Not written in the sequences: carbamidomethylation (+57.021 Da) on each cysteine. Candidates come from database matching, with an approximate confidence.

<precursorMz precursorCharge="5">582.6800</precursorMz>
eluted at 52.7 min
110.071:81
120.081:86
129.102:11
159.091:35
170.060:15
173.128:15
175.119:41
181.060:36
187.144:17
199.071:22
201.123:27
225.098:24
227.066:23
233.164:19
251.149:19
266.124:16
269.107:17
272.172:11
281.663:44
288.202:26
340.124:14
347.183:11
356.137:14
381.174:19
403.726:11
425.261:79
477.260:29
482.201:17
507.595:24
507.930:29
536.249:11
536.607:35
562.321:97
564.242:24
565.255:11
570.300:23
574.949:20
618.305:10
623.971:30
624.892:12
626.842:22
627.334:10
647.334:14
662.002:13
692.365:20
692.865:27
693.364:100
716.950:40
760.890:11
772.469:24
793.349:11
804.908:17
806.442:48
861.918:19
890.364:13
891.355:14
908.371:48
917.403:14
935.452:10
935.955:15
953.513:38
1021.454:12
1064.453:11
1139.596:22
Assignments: y1 +R (175.119) | y2 +L (288.202) | y3 +H (425.261) | y4 +H (562.321) | y4++ (281.663) | y5 +M (693.364) | y5++ (347.183) | y6 +L (806.442) | y6++ (403.726) | y7 +F (953.513) | y7++ (477.260) | y8 +W (1139.596) | y8++ (570.300) | y9++ +L (626.842) | y10++ +M (692.365) | y11++ +H (760.890) | y11+++ (507.595) | y12+++ +S (536.607) | y13++ +D (861.918) | y13+++ (574.949) | y14++ +F (935.452) | y14+++ (623.971) | b2-H2O (227.066) | b5-H2O (564.242) | b7-H2O (793.349) | b8-H2O (908.371) | b9-H2O (1021.454) | internal SL-CO (173.128) | internal SL (201.123) | internal SH (225.098) | internal LH (251.149) | internal HQ (266.124) | internal HM (269.107) | internal DSH (340.124) | internal SHM (356.137) | internal HQTD (482.201) | imm(H) (110.071) | imm(F) (120.081) | imm(W) (159.091) | y11+++ iso1 (507.930) | y10++ iso1 (692.865) | y14++ iso1 (935.955)
Peptide call: EDSLHQTDLFDSHMLWFLMHHLR via the M+1 peak
Posterior probability: 0.90
Mods: none
Share of listed intensity explained: 78%
Backbone bonds with an ion: 14 of 22
Organism: Homo sapiens
Measured neutral mass: 2908.364 Da (M+1 peak)

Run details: Organism(s): Homo sapiens. Fragmentation by HCD.